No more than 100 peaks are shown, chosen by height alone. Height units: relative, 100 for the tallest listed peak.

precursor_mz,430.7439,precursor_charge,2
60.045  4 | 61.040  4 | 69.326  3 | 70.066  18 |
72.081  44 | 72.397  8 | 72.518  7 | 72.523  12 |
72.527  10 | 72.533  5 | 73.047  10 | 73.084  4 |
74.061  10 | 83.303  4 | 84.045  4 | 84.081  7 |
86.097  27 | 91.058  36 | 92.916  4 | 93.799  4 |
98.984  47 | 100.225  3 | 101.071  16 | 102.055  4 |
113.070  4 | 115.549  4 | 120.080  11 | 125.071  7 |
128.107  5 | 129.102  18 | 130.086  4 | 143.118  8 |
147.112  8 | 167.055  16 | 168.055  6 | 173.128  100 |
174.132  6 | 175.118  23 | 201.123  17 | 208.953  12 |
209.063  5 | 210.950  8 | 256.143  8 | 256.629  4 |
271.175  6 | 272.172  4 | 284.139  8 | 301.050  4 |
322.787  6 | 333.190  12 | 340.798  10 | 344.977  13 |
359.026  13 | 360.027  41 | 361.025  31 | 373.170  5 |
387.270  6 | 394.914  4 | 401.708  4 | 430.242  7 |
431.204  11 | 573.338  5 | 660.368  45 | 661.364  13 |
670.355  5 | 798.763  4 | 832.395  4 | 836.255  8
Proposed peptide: TVSGEVLR
Match confidence: 95%
Not ruled out: none found
Modified residues: none | Chemical formula: C36H65N11O13 | Mass error: -3.6 ppm | Bonds covered: 4 of 7 | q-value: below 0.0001 | Protein match: Putative Oxidoreductase with FAD/NAD(P)-binding domain (NITMOv2_2036, A0A0K2GBY1) | Residues: 208-215 | Species: Nitrospira moscoviensis | Observed mass: 859.473 Da | Stretches of unproven order: T1-V2, G4-E5, V6-L7
Peak identities:
173.128 → a2+
660.368 → y6+
72.081 → V immonium
86.097 → L/I immonium
175.118 → y1+
201.123 → b2+
74.061 → a1+
271.175 → y2-NH3+
387.270 → y3+
174.132 → a2+ iso1
373.170 → int(VSGE)
573.338 → y5+
60.045 → S immonium
102.055 → E immonium
84.045 → E-H2O immonium

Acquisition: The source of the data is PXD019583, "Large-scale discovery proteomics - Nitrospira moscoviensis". Species sampled: Nitrospira moscoviensis. Recorded for this sample: run type: fraction series; strain: M-1; genome: NZ_CP011801.1; material: cells; medium: NOB mineral salts medium with nitrite; setting: membrane bioreactor, steady state; extract: soluble protein fraction, high pH reversed-phase fractionated; fraction: high pH fraction 8. Peptides were generated by digestion with trypsin. Acquisition was done on Q Exactive.